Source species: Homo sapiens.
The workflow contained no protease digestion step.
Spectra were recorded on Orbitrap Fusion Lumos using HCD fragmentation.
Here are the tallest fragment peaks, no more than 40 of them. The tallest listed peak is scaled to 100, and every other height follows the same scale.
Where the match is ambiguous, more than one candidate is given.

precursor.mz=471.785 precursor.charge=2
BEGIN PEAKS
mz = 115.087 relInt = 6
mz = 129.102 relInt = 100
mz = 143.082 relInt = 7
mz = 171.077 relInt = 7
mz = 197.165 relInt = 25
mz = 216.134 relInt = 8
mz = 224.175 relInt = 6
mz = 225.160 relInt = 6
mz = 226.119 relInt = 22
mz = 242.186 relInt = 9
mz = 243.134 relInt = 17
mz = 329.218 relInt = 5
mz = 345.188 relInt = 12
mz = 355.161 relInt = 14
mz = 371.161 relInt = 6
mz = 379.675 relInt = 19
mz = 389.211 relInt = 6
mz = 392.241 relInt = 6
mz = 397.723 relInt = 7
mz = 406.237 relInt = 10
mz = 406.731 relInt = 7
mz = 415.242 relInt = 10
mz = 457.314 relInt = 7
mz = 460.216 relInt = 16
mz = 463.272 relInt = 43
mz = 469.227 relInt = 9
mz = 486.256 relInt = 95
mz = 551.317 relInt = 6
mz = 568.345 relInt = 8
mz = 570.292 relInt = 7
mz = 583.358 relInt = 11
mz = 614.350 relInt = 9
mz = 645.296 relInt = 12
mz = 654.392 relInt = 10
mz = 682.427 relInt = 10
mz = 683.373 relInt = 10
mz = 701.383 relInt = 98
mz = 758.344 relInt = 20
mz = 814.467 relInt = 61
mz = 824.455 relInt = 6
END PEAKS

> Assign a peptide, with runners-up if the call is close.
KISKPQEL (confidence 99%)

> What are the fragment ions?
216.134 internal SK; 224.175 b2-H2O; 225.160 b2-NH3; 226.119 internal PQ; 242.186 b2; 243.134 y2-H2O; 329.218 b3; 355.161 internal PQE; 397.723 b7-NH3²⁺; 406.237 b7²⁺; 457.314 b4; 463.272 p-NH3²⁺; 469.227 y4-NH3; 486.256 y4; 614.350 y5; 682.427 b6; 683.373 y6-H2O; 701.383 y6; 814.467 y7

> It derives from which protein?
Tyrosine-protein phosphatase non-receptor type 12 (PTPN12, Q05209), residues 474 to 481.

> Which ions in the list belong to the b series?
b2, b3, b4, b6 and b7.